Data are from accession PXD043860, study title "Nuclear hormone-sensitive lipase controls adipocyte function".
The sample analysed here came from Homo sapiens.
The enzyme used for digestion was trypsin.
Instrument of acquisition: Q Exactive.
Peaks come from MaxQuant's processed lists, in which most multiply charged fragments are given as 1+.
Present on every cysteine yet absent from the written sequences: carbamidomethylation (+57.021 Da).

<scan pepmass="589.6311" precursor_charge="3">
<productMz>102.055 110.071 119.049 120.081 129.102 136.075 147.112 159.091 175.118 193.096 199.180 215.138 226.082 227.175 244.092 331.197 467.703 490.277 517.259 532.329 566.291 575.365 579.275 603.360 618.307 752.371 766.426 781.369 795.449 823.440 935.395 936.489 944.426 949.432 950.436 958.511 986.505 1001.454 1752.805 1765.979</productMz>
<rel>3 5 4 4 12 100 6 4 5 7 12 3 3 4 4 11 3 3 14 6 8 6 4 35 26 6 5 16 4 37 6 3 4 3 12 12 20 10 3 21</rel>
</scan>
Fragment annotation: 147.112 y1 +K | 331.197 y3 +PS | 517.259 y5 +GE | 618.307 y6 +T | 781.369 y7 +Y | 944.426 y8 +Y | 1001.454 y9 +G | 603.360 b5 | 766.426 b6 +Y | 823.440 b7 +G | 986.505 b8 +Y | 129.102 y1-H2O | 120.081 b2-NH3 2+ | 575.365 a5 | 795.449 a7 | 958.511 a8 | 102.055 imm(E) | 136.075 imm(Y)
Best candidate: RVLYAYGYYTGEPSK - near certain, 99%
Formula: C83H119N19O24; Explained intensity: 72%; Bond coverage: 8 of 14; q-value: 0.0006; Protein: Glutathione S-transferase 3, mitochondrial (MGST3, O14880); Position in protein: 97-111; Precursor neutral mass: 1765.871 Da; Residues whose order the peaks leave open: R1-A5, G11-E12, P13-S14